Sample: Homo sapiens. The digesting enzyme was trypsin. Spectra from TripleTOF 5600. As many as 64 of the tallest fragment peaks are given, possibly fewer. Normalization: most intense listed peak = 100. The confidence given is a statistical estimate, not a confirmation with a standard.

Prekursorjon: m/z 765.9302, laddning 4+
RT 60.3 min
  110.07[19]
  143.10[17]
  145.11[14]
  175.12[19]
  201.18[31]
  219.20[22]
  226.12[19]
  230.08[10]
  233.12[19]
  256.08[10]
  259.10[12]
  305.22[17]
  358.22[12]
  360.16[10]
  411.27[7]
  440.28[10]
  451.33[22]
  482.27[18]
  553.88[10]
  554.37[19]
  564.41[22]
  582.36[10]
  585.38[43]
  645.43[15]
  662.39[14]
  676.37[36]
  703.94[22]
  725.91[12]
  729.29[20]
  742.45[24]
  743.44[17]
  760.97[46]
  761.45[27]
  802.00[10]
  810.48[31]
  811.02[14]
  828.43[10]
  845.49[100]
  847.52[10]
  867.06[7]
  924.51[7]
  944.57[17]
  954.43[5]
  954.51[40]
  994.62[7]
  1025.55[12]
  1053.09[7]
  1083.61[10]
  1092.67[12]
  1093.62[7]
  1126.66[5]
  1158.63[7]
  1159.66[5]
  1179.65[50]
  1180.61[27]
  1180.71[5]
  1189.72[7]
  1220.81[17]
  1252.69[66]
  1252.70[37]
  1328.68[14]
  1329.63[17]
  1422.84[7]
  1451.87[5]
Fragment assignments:
mz,ion
175.12,y1 +R
482.27,y4 +AHV
742.45,y6 +FL
954.51,y8 +PD
1025.55,y9 +A
554.37,b5++
1220.81,b6 +L
703.94,b8++ +AD
760.97,b9++ +N
802.00,b10-NH3++
1093.62,b16-H2O++
226.12,internal-PGA
360.16,internal-PDF
110.07,immonium H
Match: (+304.21)-K(+304.21)GTVLLADNVIC(+45.99)PGAPDFLAHVR 0.90
Modified residues: an iTRAQ 8-plex tag on the N-terminus, an iTRAQ 8-plex tag on K1 and methylthio (MMTS) blocking on C12; Chemical formula: C123[13C]14H226N36[15N]2O36S2; Error: +1.4 ppm; Share of listed intensity explained: 24%; Bonds covered: 9 of 22; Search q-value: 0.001; Protein match: Catechol O-methyltransferase (COMT, P21964); Location: 212-234; Protein's organism: Homo sapiens; Neutral mass: 3059.692 Da; Residues the ladder does not order: K1-L5, A7-D8, V10-G14, P16-D17, F18-L19, A20-V22